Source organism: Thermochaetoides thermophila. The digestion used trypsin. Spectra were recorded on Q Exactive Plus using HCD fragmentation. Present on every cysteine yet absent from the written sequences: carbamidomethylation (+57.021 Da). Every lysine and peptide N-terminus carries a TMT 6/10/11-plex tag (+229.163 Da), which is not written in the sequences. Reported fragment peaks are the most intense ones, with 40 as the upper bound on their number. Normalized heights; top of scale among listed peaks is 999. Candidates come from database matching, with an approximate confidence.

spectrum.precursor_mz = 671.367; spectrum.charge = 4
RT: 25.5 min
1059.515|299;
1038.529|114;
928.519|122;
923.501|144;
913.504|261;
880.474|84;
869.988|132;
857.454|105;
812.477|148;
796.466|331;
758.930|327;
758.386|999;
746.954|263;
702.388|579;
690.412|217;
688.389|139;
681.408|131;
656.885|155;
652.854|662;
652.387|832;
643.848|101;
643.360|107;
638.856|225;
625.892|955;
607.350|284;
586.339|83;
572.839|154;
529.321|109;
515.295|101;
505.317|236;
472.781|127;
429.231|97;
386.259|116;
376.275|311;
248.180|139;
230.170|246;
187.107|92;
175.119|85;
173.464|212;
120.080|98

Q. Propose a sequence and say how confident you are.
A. AVDAGDVSDMLEPKPAGPSVLR (0.99)

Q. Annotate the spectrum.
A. 175.119 = y1+; 796.466 = y8+; 625.892 = y10++; 690.412 = y11++; 746.954 = y12++; 812.477 = y13++; 869.988 = y14++; 913.504 = y15++; 586.339 = b4+; 643.360 = b5+; 758.386 = b6+; 857.454 = b7+; 1059.515 = b9+; 681.408 = y7-H2O+; 187.107 = internal VS; 230.170 = tag ion